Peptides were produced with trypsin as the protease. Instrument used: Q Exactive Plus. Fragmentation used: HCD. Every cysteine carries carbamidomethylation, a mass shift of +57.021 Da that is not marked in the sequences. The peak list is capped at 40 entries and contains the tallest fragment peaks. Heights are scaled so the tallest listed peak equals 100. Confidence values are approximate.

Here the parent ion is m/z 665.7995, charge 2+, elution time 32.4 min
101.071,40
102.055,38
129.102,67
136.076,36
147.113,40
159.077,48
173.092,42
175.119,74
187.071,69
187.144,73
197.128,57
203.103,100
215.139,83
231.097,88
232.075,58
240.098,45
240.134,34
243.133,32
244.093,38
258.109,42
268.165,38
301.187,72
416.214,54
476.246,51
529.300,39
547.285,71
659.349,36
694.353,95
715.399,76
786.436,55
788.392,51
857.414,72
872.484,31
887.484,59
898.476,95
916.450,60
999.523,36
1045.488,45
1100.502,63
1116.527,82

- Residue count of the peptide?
  Peptide length = 12 residues.

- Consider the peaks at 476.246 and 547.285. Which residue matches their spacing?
  The observed gap, 71.039, agrees with the residue mass of alanine (A), 71.037.

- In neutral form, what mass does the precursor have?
  1329.584 Da = 2 × (m/z − 1.00728).

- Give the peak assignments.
  147.113: y1
476.246: y5
547.285: y6
694.353: y7
857.414: y8
1100.502: y10
231.097: b2
129.102: y1-H2O
203.103: a2
101.071: immonium Q
102.055: immonium E
136.076: immonium Y

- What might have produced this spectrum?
  TENEYFAGSGQK
Match probability: 0.99
Probable co-eluting peptide: GEEQTASVIDGPK [z=2] - b2 187.071, y3 301.187, y4 416.214, y5 529.300, y7 715.399, y8 786.436, y9 887.484